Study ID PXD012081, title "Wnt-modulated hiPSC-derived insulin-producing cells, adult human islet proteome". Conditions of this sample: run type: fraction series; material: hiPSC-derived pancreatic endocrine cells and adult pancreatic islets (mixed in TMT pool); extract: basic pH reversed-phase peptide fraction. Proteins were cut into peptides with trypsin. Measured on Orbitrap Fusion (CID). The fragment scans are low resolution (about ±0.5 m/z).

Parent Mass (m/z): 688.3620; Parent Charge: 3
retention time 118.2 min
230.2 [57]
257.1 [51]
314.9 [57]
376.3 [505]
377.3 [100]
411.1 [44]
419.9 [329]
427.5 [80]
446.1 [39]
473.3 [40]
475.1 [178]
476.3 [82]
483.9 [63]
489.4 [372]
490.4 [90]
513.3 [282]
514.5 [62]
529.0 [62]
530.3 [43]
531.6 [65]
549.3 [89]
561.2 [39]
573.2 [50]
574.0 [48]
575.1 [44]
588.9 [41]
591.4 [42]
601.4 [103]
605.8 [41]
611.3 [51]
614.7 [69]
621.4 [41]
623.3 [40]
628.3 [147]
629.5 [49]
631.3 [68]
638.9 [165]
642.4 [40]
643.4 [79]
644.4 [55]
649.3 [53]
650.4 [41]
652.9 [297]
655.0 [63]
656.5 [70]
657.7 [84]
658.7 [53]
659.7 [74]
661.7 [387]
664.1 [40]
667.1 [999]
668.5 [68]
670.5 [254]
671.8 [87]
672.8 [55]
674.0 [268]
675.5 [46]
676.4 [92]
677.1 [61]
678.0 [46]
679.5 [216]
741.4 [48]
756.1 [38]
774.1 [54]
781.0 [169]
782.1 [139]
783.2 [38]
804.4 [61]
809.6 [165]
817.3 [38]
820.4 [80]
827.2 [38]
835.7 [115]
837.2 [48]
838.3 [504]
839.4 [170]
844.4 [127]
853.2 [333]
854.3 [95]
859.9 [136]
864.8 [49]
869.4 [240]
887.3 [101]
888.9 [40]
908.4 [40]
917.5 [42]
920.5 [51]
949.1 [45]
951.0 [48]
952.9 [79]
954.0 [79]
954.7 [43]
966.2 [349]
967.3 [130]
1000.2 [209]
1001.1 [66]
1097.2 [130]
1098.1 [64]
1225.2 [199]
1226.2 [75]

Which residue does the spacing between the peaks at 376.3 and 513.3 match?
Measured gap 137.0 versus residue mass 137.1: a match to histidine (H).

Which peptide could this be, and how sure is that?
[TMT6plex]-YMEEAIMQPLDHK[TMT6plex] - confident

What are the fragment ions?
y1 376.3, y5 838.3, b9^2 661.7, b6 or y6 966.2, b5 853.2, y5^2 419.9, b9-18^2 or b3 652.9, y2 513.3, b8 1225.2, y5+i 839.4, y3 628.3, b7 or y7 1097.2, b12^2 844.4, y1+i 377.3, b5+i 854.3, y7^2 or b7^2 549.3, b8+i 1226.2, y2+i 514.5, y3+i 629.5, y8^2 605.8